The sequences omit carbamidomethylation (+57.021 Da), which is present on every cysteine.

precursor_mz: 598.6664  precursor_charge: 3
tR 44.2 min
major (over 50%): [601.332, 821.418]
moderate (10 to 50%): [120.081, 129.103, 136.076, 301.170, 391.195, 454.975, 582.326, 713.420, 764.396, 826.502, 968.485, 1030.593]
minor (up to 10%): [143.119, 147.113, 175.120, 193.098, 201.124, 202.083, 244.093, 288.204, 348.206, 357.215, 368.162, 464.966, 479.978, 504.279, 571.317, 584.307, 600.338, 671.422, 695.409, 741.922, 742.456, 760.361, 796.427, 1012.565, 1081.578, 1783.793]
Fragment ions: y1 +R (175.120) | y3 +SE (391.195) | y4 +L (504.279) | y5 +P (601.332) | y5²⁺ (301.170) | y6 +Y (764.396) | y7 +G (821.418) | y8 +F (968.485) | y9 +L (1081.578) | b6 (600.338) | b7 +I (713.420) | b7²⁺ (357.215) | b8 +L (826.502) | b10 +FG (1030.593) | y5-NH3 (584.307) | b6-H2O (582.326) | b7-H2O (695.409) | b7-H2O²⁺ (348.206) | internal SI (201.124) | internal FGY (368.162) | F immonium (120.081) | Y immonium (136.076)
Peptide candidates: {"KSTPVSILFGYPLSER": "confident"}
Modified residues: none | Precursor error: +2.8 ppm | Intensity explained: 84% | Backbone bonds with an ion: 9 of 15 | Protein match: Ankyrin repeat domain-containing protein 12 (ANKRD12, Q6UB98) | Protein positions: 119-134 | Organism: Homo sapiens | Precursor neutral mass: 1792.977 Da

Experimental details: The specimen is from Homo sapiens. For digestion, trypsin was used. Note that fragmentation was by HCD.